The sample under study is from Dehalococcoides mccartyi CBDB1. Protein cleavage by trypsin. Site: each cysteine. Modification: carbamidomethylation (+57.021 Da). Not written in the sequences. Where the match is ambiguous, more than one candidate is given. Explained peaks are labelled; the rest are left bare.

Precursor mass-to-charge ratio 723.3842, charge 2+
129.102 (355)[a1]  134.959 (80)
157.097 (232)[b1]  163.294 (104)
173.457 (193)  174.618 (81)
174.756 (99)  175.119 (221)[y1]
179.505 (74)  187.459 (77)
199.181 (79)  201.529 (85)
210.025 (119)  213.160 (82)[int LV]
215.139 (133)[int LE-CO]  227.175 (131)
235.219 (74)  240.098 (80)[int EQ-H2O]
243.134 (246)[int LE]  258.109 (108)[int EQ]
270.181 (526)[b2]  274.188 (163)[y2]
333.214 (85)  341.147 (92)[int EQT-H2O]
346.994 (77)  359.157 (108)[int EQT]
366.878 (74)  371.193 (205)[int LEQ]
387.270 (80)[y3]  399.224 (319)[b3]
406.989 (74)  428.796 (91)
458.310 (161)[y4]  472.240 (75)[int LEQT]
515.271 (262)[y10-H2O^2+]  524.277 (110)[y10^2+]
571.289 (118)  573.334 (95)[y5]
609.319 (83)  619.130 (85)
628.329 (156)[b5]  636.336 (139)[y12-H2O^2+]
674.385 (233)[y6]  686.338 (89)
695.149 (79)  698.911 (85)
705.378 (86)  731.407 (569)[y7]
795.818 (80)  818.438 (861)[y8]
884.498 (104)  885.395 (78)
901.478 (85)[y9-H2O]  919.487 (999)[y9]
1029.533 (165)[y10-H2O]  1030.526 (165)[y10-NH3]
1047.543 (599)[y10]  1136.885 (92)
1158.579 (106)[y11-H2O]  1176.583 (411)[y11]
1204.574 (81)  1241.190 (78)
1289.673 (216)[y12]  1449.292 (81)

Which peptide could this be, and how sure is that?
(carb)-ILEQTSGTDALVR
Estimated confidence: 85%

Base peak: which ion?
Peak at m/z 919.487, assigned y9: the last 9 residues (TSGTDALVR), charge 1+.

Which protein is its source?
Citramalate synthase (cbdbA803, A0A916KMD2), residues 473 to 485.

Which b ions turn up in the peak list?
b1, b2, b3 and b5.